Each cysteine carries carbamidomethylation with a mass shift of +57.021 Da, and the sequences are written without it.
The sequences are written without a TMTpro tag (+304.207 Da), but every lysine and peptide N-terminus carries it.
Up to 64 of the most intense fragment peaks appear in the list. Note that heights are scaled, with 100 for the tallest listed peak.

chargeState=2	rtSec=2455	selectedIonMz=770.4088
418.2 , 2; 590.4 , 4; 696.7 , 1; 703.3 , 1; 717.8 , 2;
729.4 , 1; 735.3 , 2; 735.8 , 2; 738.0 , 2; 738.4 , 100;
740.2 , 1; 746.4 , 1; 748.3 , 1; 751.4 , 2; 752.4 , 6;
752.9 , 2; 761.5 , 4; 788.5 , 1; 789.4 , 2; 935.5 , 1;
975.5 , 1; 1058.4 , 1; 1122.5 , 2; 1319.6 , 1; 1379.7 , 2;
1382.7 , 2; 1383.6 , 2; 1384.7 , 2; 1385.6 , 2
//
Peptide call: LM[Oxidation]GEALSQSQR (90%)
Molecular formula: C57[13C]7H111N17[15N]2O22S | Monoisotopic mass: 1538.8047 Da | Share of listed intensity explained: 4% | Bond coverage: 1 of 10 | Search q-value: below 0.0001 | Precursor neutral mass: 1538.803 Da | Stretches of unproven order: L1-L6, S7-R11
Labelled peaks: 761.5: precursor-H2O^2, 935.5: b6

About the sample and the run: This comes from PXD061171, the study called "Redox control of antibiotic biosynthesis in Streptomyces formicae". This sample is of Streptomyces formicae origin. Experimental condition: material: whole-cell biomass; medium: SFM agar; time: 5 days growth. Protein digestion was performed with trypsin. Recorded with CID fragmentation (instrument: Orbitrap Eclipse). The fragment scans are low resolution (about ±0.5 m/z).